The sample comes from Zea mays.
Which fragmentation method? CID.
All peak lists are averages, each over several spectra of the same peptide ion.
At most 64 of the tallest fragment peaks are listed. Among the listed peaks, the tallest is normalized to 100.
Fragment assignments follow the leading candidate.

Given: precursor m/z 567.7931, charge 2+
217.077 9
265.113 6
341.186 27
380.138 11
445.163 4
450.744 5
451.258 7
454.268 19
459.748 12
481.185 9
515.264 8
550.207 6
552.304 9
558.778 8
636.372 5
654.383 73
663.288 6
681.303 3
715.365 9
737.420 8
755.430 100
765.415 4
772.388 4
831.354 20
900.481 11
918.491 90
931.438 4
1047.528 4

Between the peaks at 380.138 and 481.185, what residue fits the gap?
The distance between the peaks is 101.047, which fits the residue mass of threonine (T), 101.048.

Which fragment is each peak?
341.186 -> y3; 454.268 -> y4; 654.383 -> y6; 755.430 -> y7; 918.491 -> y8; 459.748 -> y8++; 1047.528 -> y9; 217.077 -> b2; 380.138 -> b3; 481.185 -> b4; 681.303 -> b6; 931.438 -> b8; 636.372 -> y6-H2O; 737.420 -> y7-H2O; 900.481 -> y8-H2O; 450.744 -> y8-H2O++; 515.264 -> y9-H2O++; 550.207 -> b5-H2O; 663.288 -> b6-H2O; 558.778 -> p-H2O++; 265.113 -> int. YT; 451.258 -> int. SIIH

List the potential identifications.
SEYTSIIHGK
How sure: confident, 99%
Close rivals: nothing close